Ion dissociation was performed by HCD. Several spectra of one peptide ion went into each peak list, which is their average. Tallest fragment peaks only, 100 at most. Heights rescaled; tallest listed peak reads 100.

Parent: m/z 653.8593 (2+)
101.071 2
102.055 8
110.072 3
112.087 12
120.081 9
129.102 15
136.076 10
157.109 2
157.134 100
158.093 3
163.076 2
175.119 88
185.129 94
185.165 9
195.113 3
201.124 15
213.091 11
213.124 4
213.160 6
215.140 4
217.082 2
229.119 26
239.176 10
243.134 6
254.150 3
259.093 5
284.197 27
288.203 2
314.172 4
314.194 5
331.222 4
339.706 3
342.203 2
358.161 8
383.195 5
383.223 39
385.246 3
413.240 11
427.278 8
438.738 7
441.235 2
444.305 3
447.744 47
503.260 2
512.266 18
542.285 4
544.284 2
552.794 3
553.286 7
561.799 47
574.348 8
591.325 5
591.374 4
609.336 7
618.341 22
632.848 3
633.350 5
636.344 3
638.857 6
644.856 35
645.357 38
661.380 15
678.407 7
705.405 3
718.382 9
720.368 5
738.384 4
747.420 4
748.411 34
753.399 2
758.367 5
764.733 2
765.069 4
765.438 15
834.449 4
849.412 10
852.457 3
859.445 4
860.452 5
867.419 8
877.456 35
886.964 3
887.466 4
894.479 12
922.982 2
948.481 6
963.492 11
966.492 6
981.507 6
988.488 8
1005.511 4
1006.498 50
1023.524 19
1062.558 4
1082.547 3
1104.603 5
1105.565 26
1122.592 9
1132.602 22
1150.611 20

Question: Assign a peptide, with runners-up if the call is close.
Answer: ALVEESSFLRR, probability 0.99

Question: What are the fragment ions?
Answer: 157.134 a2, 185.129 b2, 175.119 y1, 1006.498 y8-NH3, 561.799 y9++, 447.744 y7++, 383.223 y6++, 645.357 precursor-H2O++ 13C, 877.456 y7-NH3, 644.856 precursor-H2O++, 748.411 y6-NH3, 284.197 b3, 229.119 int VE, 1105.565 y9-NH3, 618.341 y10++, 1132.602 b10, 1023.524 y8, 512.266 y8++, 661.380 y5-NH3, 765.438 y6, 201.124 int VE-CO, 894.479 y7, 112.087 imm(R-NH3), 413.240 b4, 120.081 imm(F), 185.165 int LV-CO, 1122.592 y9, 574.348 y4-NH3, 427.278 y3-NH3, 358.161 int VEE, 102.055 imm(E), 678.407 y5, 553.286 y9-NH3++, 438.738 y7-H2O++, 609.336 y10-H2O++, 213.160 int LV, 259.093 int EE, 1104.603 a10, 314.194 y2-NH3, 542.285 b5, 331.222 y2, 1005.511 y8-H2O, 591.374 y4, 385.246 a4, 339.706 y5++, 444.305 y3, 158.093 y1-NH3, 552.794 y9-H2O++, 157.109 y1-H2O, 217.082 int ES, 342.203 int LVE, 503.260 y8-H2O++

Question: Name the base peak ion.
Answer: The peak at m/z 157.134 is the ion a2, which here means the first 2 residues (AL), charge 1+, minus CO.